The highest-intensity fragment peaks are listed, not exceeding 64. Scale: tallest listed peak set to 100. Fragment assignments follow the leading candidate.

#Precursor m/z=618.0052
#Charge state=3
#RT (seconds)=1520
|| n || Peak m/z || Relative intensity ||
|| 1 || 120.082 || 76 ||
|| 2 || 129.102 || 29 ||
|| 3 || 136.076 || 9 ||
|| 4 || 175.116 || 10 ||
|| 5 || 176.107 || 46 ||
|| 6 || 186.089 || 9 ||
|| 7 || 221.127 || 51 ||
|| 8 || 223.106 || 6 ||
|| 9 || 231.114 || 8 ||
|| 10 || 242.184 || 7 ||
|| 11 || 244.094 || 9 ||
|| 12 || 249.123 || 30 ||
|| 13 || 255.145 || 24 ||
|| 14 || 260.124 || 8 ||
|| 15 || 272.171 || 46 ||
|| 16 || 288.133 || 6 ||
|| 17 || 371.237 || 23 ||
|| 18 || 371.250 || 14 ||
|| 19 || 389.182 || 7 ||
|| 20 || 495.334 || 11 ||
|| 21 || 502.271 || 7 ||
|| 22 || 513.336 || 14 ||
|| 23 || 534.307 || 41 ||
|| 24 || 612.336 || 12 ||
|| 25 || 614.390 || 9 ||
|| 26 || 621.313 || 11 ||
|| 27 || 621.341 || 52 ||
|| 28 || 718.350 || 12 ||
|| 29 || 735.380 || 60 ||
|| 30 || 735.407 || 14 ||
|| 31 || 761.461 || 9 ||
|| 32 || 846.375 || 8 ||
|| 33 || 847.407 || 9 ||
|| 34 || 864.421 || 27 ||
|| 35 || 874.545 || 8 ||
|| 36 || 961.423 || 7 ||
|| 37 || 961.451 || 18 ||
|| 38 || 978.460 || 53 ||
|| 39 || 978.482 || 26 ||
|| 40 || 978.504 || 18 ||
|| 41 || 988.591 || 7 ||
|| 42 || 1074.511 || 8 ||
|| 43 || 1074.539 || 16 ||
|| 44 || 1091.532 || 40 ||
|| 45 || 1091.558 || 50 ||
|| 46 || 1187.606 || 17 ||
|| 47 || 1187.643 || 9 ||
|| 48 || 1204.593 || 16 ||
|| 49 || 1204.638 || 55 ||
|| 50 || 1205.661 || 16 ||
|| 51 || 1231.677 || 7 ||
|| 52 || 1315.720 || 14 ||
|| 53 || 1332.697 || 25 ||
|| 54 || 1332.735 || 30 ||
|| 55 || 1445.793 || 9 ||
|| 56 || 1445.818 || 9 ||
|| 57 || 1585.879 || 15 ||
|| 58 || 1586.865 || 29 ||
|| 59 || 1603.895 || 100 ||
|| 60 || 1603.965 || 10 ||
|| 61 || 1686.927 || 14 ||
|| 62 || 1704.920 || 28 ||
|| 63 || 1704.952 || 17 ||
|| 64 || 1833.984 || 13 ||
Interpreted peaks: y1 +R (175.116) | y2 +P (272.171) | y3 +V (371.237) | y4 +Y (534.307) | y5 +S (621.341) | y6 +N (735.380) | y7 +E (864.421) | y8 +N (978.460) | y9 +L (1091.558) | y10 +L (1204.638) | y11 +K (1332.735) | y12 +I (1445.818) | y14 +GT (1603.895) | y15 +T (1704.920) | b2 +FT (249.123) | b7 (761.461) | b8 +L (874.545) | b9 +N (988.591) | b11 +EN (1231.677) | y2-NH3 (255.145) | y6-NH3 (718.350) | y7-NH3 (847.407) | y8-NH3 (961.451) | y9-NH3 (1074.511) | y10-NH3 (1187.606) | y11-NH3 (1315.720) | y14-H2O (1585.879) | y14-NH3 (1586.865) | y15-H2O (1686.927) | b2-H2O (231.114) | b3-H2O (288.133) | b4-H2O (389.182) | b5-H2O (502.271) | a2 (221.127) | precursor-NH3+++ (612.336) | internal IK (242.184) | internal NE (244.094) | internal TGT (260.124) | F immonium (120.082) | Y immonium (136.076) | y10 isotope (1205.661)
ID: FTGTIKLLNENSYVPR (confident, 99%)
Chemical formula: C84H134N22O25
Calculated monoisotopic mass: 1850.9890 Da
Error: +2.5 ppm
Species: Homo sapiens
Neutral mass: 1850.994 Da

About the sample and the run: The material is from Homo sapiens. Conditions of this sample: run type: fraction series; strain: IHW09100; material: HLA-homozygous B lymphoblastoid cells; medium: RPMI with 15% fetal bovine serum and sodium pyruvate; extract: HLA-DQ-bound peptides (SPVL3 antibody affinity eluate); fraction: RP-HPLC fraction 22. These peptides were analyzed without prior protease digestion. Note that the instrument was TripleTOF 5600.